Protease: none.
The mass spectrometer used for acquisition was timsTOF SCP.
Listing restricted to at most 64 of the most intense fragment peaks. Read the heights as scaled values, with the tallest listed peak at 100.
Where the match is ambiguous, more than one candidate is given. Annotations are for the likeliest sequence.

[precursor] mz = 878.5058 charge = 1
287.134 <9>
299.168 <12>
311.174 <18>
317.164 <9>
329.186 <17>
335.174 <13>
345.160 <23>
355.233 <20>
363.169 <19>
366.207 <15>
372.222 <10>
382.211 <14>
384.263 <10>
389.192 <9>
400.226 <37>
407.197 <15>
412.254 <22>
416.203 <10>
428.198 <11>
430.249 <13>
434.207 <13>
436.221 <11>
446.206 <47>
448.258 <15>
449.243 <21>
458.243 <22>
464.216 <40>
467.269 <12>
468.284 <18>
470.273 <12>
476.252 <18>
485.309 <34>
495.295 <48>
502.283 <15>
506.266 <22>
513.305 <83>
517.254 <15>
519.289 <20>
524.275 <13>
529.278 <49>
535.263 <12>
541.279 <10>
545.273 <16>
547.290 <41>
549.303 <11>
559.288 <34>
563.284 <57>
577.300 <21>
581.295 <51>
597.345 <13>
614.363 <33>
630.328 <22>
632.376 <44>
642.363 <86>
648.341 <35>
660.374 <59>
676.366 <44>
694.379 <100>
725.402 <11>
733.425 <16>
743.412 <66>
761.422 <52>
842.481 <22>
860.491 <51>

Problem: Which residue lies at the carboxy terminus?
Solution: That is valine (V).

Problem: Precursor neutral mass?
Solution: The expression (m/z − 1.00728) × 1 evaluates to 877.499 Da.

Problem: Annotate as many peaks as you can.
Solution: 366.207 -> y3 +FTV, 524.275 -> y5 +GT, 581.295 -> y6 +G, 694.379 -> y7 +I, 355.233 -> b4, 412.254 -> b5 +G, 513.305 -> b6 +T, 660.374 -> b7 +F, 761.422 -> b8 +T, 449.243 -> y4-H2O, 506.266 -> y5-H2O, 563.284 -> y6-H2O, 676.366 -> y7-H2O, 495.295 -> b6-H2O, 642.363 -> b7-H2O, 743.412 -> b8-H2O, 384.263 -> a5, 485.309 -> a6, 632.376 -> a7, 733.425 -> a8, 860.491 -> parent-H2O, 329.186 -> IGGT internal, 363.169 -> GGTF internal, 407.197 -> GTFT internal

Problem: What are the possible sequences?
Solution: AIIGGTFTV
Match probability: 0.99
Alternative assignments: nothing close

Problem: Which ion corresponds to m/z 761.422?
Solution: The peak at m/z 761.422 belongs to b8, i.e. the first 8 residues (AIIGGTFT), charge 1+.

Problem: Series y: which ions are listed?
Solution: y3, y5, y6 and y7.

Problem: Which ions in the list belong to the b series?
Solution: b4, b5, b6, b7 and b8.